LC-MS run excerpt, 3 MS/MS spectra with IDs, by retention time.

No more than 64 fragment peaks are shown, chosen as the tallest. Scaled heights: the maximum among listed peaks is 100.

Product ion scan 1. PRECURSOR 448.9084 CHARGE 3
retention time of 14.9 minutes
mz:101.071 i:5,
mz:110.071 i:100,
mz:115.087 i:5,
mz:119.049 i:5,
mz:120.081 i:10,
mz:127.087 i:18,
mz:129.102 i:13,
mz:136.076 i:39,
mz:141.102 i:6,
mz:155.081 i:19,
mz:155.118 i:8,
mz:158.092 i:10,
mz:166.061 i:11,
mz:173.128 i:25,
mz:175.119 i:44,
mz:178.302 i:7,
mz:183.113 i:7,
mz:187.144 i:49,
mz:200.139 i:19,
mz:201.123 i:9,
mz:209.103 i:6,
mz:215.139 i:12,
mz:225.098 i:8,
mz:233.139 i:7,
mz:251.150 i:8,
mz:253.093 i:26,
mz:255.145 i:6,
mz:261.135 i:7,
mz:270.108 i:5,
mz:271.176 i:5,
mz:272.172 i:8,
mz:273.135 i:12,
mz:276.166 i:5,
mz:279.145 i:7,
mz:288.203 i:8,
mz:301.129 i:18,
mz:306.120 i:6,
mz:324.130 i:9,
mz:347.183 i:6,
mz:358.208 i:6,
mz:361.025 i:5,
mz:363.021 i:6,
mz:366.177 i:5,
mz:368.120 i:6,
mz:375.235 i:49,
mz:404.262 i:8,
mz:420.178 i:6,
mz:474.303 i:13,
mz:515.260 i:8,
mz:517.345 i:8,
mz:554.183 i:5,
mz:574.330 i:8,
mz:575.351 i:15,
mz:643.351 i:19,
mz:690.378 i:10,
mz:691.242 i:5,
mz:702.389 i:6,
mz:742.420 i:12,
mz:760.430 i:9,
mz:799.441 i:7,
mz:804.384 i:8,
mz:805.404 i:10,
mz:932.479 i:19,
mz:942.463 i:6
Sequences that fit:
* TLTPGDNEITRK (90%)
Share of listed intensity explained: 16%; Measured neutral mass: 1343.703 Da; Stretches of unproven order: T1-L2, T3-P4, G5-D6, N7-E8, T10-K12
Annotation:
mz:101.071 i:5 ann:n/a,
mz:110.071 i:100 ann:n/a,
mz:115.087 i:5 ann:n/a,
mz:119.049 i:5 ann:n/a,
mz:120.081 i:10 ann:n/a,
mz:127.087 i:18 ann:n/a,
mz:129.102 i:13 ann:y1-H2O,
mz:136.076 i:39 ann:n/a,
mz:141.102 i:6 ann:n/a,
mz:155.081 i:19 ann:n/a,
mz:155.118 i:8 ann:n/a,
mz:158.092 i:10 ann:n/a,
mz:166.061 i:11 ann:n/a,
mz:173.128 i:25 ann:n/a,
mz:175.119 i:44 ann:n/a,
mz:178.302 i:7 ann:n/a,
mz:183.113 i:7 ann:n/a,
mz:187.144 i:49 ann:a2,
mz:200.139 i:19 ann:n/a,
mz:201.123 i:9 ann:n/a,
mz:209.103 i:6 ann:n/a,
mz:215.139 i:12 ann:b2,
mz:225.098 i:8 ann:n/a,
mz:233.139 i:7 ann:n/a,
mz:251.150 i:8 ann:n/a,
mz:253.093 i:26 ann:n/a,
mz:255.145 i:6 ann:n/a,
mz:261.135 i:7 ann:n/a,
mz:270.108 i:5 ann:n/a,
mz:271.176 i:5 ann:n/a,
mz:272.172 i:8 ann:n/a,
mz:273.135 i:12 ann:n/a,
mz:276.166 i:5 ann:n/a,
mz:279.145 i:7 ann:n/a,
mz:288.203 i:8 ann:n/a,
mz:301.129 i:18 ann:n/a,
mz:306.120 i:6 ann:n/a,
mz:324.130 i:9 ann:n/a,
mz:347.183 i:6 ann:n/a,
mz:358.208 i:6 ann:n/a,
mz:361.025 i:5 ann:n/a,
mz:363.021 i:6 ann:n/a,
mz:366.177 i:5 ann:n/a,
mz:368.120 i:6 ann:n/a,
mz:375.235 i:49 ann:n/a,
mz:404.262 i:8 ann:y3,
mz:420.178 i:6 ann:n/a,
mz:474.303 i:13 ann:n/a,
mz:515.260 i:8 ann:n/a,
mz:517.345 i:8 ann:y4,
mz:554.183 i:5 ann:n/a,
mz:574.330 i:8 ann:n/a,
mz:575.351 i:15 ann:n/a,
mz:643.351 i:19 ann:n/a,
mz:690.378 i:10 ann:n/a,
mz:691.242 i:5 ann:n/a,
mz:702.389 i:6 ann:n/a,
mz:742.420 i:12 ann:y6-H2O,
mz:760.430 i:9 ann:y6,
mz:799.441 i:7 ann:n/a,
mz:804.384 i:8 ann:n/a,
mz:805.404 i:10 ann:n/a,
mz:932.479 i:19 ann:y8,
mz:942.463 i:6 ann:n/a

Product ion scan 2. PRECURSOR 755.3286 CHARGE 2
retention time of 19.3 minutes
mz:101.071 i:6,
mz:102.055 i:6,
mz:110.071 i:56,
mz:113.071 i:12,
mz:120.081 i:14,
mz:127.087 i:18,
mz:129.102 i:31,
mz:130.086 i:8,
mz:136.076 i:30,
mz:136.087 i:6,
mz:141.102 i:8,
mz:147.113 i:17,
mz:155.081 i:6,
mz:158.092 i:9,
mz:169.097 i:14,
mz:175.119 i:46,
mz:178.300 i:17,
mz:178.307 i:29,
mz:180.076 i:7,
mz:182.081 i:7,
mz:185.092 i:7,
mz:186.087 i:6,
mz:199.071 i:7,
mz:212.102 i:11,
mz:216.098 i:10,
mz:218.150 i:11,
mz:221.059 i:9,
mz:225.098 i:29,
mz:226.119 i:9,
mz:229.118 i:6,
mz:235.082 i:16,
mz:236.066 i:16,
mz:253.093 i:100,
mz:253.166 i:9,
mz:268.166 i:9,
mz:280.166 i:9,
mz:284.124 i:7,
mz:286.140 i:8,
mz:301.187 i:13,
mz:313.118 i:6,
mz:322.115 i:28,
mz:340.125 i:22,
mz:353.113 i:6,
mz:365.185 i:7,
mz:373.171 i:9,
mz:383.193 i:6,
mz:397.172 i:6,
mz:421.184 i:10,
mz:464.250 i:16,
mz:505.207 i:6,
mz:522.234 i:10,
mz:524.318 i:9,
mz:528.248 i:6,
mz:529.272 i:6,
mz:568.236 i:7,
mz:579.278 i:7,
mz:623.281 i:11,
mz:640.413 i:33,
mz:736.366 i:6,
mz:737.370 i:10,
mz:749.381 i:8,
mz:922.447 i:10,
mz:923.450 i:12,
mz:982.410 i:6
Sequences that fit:
* DHSVEEGLDYM(ox)AK (99%)
Share of listed intensity explained: 49%; Measured neutral mass: 1508.643 Da; Stretches of unproven order: D1-H2, V4-E5, E6-D9
Annotation:
mz:101.071 i:6 ann:n/a,
mz:102.055 i:6 ann:immonium E,
mz:110.071 i:56 ann:immonium H,
mz:113.071 i:12 ann:n/a,
mz:120.081 i:14 ann:n/a,
mz:127.087 i:18 ann:n/a,
mz:129.102 i:31 ann:y1-H2O,
mz:130.086 i:8 ann:y1-NH3,
mz:136.076 i:30 ann:immonium Y,
mz:136.087 i:6 ann:n/a,
mz:141.102 i:8 ann:n/a,
mz:147.113 i:17 ann:y1,
mz:155.081 i:6 ann:n/a,
mz:158.092 i:9 ann:n/a,
mz:169.097 i:14 ann:n/a,
mz:175.119 i:46 ann:n/a,
mz:178.300 i:17 ann:n/a,
mz:178.307 i:29 ann:n/a,
mz:180.076 i:7 ann:n/a,
mz:182.081 i:7 ann:n/a,
mz:185.092 i:7 ann:n/a,
mz:186.087 i:6 ann:n/a,
mz:199.071 i:7 ann:n/a,
mz:212.102 i:11 ann:n/a,
mz:216.098 i:10 ann:n/a,
mz:218.150 i:11 ann:y2,
mz:221.059 i:9 ann:n/a,
mz:225.098 i:29 ann:a2,
mz:226.119 i:9 ann:n/a,
mz:229.118 i:6 ann:n/a,
mz:235.082 i:16 ann:b2-H2O,
mz:236.066 i:16 ann:n/a,
mz:253.093 i:100 ann:b2,
mz:253.166 i:9 ann:n/a,
mz:268.166 i:9 ann:n/a,
mz:280.166 i:9 ann:n/a,
mz:284.124 i:7 ann:n/a,
mz:286.140 i:8 ann:int. GLD,
mz:301.187 i:13 ann:y3-CH4SO,
mz:313.118 i:6 ann:n/a,
mz:322.115 i:28 ann:b3-H2O,
mz:340.125 i:22 ann:b3,
mz:353.113 i:6 ann:n/a,
mz:365.185 i:7 ann:y3,
mz:373.171 i:9 ann:n/a,
mz:383.193 i:6 ann:n/a,
mz:397.172 i:6 ann:n/a,
mz:421.184 i:10 ann:b4-H2O,
mz:464.250 i:16 ann:y4-CH4SO,
mz:505.207 i:6 ann:n/a,
mz:522.234 i:10 ann:n/a,
mz:524.318 i:9 ann:n/a,
mz:528.248 i:6 ann:y4,
mz:529.272 i:6 ann:n/a,
mz:568.236 i:7 ann:b5,
mz:579.278 i:7 ann:y5-CH4SO,
mz:623.281 i:11 ann:n/a,
mz:640.413 i:33 ann:n/a,
mz:736.366 i:6 ann:n/a,
mz:737.370 i:10 ann:n/a,
mz:749.381 i:8 ann:y7-CH4SO,
mz:922.447 i:10 ann:n/a,
mz:923.450 i:12 ann:n/a,
mz:982.410 i:6 ann:b9

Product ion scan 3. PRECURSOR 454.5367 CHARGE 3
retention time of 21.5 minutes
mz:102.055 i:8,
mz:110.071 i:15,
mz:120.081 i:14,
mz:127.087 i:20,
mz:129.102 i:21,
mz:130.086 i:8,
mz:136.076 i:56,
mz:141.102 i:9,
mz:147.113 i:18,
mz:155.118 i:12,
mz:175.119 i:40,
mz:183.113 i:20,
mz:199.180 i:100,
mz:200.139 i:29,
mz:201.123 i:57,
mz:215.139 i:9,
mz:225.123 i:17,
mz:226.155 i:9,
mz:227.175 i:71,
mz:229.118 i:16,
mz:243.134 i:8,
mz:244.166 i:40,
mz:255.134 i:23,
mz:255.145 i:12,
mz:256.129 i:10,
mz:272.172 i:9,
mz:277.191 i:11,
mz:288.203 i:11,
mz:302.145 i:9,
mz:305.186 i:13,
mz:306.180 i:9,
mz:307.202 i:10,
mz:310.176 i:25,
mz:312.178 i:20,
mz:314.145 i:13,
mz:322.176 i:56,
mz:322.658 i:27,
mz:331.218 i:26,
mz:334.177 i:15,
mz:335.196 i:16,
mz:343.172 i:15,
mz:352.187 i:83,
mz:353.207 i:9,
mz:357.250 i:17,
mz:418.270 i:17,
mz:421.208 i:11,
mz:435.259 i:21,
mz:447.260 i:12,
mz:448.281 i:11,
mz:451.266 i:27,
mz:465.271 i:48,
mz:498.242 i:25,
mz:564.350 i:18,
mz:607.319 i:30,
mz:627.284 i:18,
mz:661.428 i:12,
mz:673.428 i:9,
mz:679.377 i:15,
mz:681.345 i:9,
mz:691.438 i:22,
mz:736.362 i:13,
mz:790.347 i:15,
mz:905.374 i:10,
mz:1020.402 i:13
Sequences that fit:
* IDLDDYEGEHR (99%)
Share of listed intensity explained: 22%; Measured neutral mass: 1360.588 Da; Stretches of unproven order: I1-D2, G8-E9
Annotation:
mz:102.055 i:8 ann:immonium E,
mz:110.071 i:15 ann:immonium H,
mz:120.081 i:14 ann:n/a,
mz:127.087 i:20 ann:n/a,
mz:129.102 i:21 ann:n/a,
mz:130.086 i:8 ann:n/a,
mz:136.076 i:56 ann:immonium Y,
mz:141.102 i:9 ann:n/a,
mz:147.113 i:18 ann:n/a,
mz:155.118 i:12 ann:n/a,
mz:175.119 i:40 ann:y1,
mz:183.113 i:20 ann:n/a,
mz:199.180 i:100 ann:n/a,
mz:200.139 i:29 ann:n/a,
mz:201.123 i:57 ann:a2,
mz:215.139 i:9 ann:n/a,
mz:225.123 i:17 ann:n/a,
mz:226.155 i:9 ann:n/a,
mz:227.175 i:71 ann:n/a,
mz:229.118 i:16 ann:b2,
mz:243.134 i:8 ann:n/a,
mz:244.166 i:40 ann:n/a,
mz:255.134 i:23 ann:n/a,
mz:255.145 i:12 ann:n/a,
mz:256.129 i:10 ann:n/a,
mz:272.172 i:9 ann:n/a,
mz:277.191 i:11 ann:n/a,
mz:288.203 i:11 ann:n/a,
mz:302.145 i:9 ann:n/a,
mz:305.186 i:13 ann:n/a,
mz:306.180 i:9 ann:n/a,
mz:307.202 i:10 ann:n/a,
mz:310.176 i:25 ann:n/a,
mz:312.178 i:20 ann:y2,
mz:314.145 i:13 ann:y5^2,
mz:322.176 i:56 ann:n/a,
mz:322.658 i:27 ann:n/a,
mz:331.218 i:26 ann:n/a,
mz:334.177 i:15 ann:n/a,
mz:335.196 i:16 ann:n/a,
mz:343.172 i:15 ann:n/a,
mz:352.187 i:83 ann:n/a,
mz:353.207 i:9 ann:n/a,
mz:357.250 i:17 ann:n/a,
mz:418.270 i:17 ann:n/a,
mz:421.208 i:11 ann:n/a,
mz:435.259 i:21 ann:n/a,
mz:447.260 i:12 ann:n/a,
mz:448.281 i:11 ann:n/a,
mz:451.266 i:27 ann:n/a,
mz:465.271 i:48 ann:n/a,
mz:498.242 i:25 ann:y4,
mz:564.350 i:18 ann:n/a,
mz:607.319 i:30 ann:n/a,
mz:627.284 i:18 ann:y5,
mz:661.428 i:12 ann:n/a,
mz:673.428 i:9 ann:n/a,
mz:679.377 i:15 ann:n/a,
mz:681.345 i:9 ann:n/a,
mz:691.438 i:22 ann:n/a,
mz:736.362 i:13 ann:n/a,
mz:790.347 i:15 ann:y6,
mz:905.374 i:10 ann:y7,
mz:1020.402 i:13 ann:y8

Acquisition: Organism of origin: Scylla paramamosain. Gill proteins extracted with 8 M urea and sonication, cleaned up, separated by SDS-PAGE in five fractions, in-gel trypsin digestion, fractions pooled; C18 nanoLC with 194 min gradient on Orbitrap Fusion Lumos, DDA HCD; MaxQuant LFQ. Cleaved with trypsin. Data were collected with HCD fragmentation on Orbitrap Fusion Lumos.